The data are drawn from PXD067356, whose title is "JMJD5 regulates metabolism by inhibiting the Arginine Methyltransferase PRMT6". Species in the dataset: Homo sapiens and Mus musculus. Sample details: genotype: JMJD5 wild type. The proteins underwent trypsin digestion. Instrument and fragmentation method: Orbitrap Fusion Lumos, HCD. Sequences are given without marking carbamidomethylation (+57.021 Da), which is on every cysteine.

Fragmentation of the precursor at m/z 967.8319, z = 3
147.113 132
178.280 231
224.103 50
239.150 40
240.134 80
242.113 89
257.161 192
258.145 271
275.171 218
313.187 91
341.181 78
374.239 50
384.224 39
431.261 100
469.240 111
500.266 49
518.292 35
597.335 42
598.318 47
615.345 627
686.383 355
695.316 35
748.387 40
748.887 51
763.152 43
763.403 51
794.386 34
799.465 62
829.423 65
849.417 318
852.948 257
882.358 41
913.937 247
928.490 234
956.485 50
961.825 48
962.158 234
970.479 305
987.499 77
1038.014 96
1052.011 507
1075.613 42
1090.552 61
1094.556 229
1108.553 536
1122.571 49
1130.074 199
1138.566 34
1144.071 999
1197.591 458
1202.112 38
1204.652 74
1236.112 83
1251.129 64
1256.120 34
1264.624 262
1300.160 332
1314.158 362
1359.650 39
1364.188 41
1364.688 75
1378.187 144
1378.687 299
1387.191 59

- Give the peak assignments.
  {"147.113": "y1", "224.103": "internal-PSG-18", "242.113": "internal-PSG", "257.161": "y2-18", "258.145": "y2-17", "275.171": "y2", "341.181": "internal-PSGV", "374.239": "y3", "431.261": "y4", "469.240": "internal-PSGVQ", "500.266": "b4", "518.292": "y5", "597.335": "y6-18", "598.318": "y6-17", "615.345": "y6", "686.383": "y7", "748.387": "b14(2+)", "748.887": "b14(2+) M+1", "799.465": "y8", "829.423": "b7", "849.417": "b16(2+)", "852.948": "y16(2+)", "913.937": "b17(2+)", "928.490": "b8", "961.825": "p-18(3+)", "962.158": "p-17(3+)", "970.479": "b18(2+)", "987.499": "y19(2+)", "1052.011": "b19(2+)", "1075.613": "y10", "1108.553": "b20(2+)", "1144.071": "b21(2+)", "1197.591": "b11", "1204.652": "y11", "1236.112": "b23(2+)", "1256.120": "b24-17(2+)", "1264.624": "b24(2+)", "1314.158": "b25(2+)", "1378.187": "b26(2+)", "1378.687": "b26(2+) M+1"}

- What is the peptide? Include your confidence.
  [Acetyl]-MLGRETVVPGDAARSDEIYIAPSGVQK
Probability: 0.99

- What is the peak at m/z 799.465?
  The signal at m/z 799.465 is annotated y8: the last 8 residues (IAPSGVQK), charge 1+.

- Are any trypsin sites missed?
  Cleavage did not occur after R4 and R14; the total is 2.

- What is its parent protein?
  Isoform 2 of Methylthioribulose-1-phosphate dehydratase (APIP, Q96GX9-3, Homo sapiens), residues 1 to 27.